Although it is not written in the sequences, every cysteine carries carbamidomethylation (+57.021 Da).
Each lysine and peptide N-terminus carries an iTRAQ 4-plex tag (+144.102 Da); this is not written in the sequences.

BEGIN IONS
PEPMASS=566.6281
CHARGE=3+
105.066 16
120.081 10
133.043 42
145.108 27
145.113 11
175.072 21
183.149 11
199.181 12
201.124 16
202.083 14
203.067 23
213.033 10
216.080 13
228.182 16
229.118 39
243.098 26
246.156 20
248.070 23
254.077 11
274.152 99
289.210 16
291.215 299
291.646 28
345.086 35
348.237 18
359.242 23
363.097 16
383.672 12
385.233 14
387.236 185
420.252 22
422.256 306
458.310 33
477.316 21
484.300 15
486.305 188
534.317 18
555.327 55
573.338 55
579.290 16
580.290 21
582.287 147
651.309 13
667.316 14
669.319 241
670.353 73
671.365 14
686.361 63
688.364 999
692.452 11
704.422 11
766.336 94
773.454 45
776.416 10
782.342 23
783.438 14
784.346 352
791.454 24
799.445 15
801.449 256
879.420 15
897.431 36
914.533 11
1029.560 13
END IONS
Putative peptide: EIVSDLIDSCMK
Reliability: 0.99
Alternative assignments: none
Modified residues: only the fixed ones | Elemental formula: C66[13C]6H124N16[15N]2O24S2 | Theoretical neutral mass: 1696.8619 Da | Mass error: +0.3 ppm | Explained intensity: 89% | Backbone bonds with an ion: 11 of 11 | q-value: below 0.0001 | Neutral mass: 1696.862 Da
Fragment annotation:
mz,ion
133.04,immonium C(cam)
145.11,cleaved tag
175.07,SD-CO internal
201.12,DL-CO internal
203.07,SD internal
229.12,DL internal
246.16,a1
248.07,SC internal
274.15,b1
291.22,y1
291.65,y3++
345.09,DSC-H2O internal
359.24,a2
363.10,DSC internal
383.67,y5-H2O++
387.24,b2
422.26,y2
458.31,a3
486.31,b3
555.33,b4-H2O
573.34,b4
582.29,y3
651.31,y4-H2O
669.32,y4
670.35,b5-H2O
688.36,b5
766.34,y5-H2O
773.45,a6
783.44,b6-H2O
784.35,y5
801.45,b6
879.42,y6-H2O
897.43,y6
914.53,b7
1029.56,b8

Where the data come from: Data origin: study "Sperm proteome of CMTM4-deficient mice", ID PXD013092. The sample was prepared from Mus musculus. Experimental condition: material: sperm; itraq mix: Cmtm4 knockout and wild type. Digestion of the proteins employed trypsin. Note that the instrument was Q Exactive.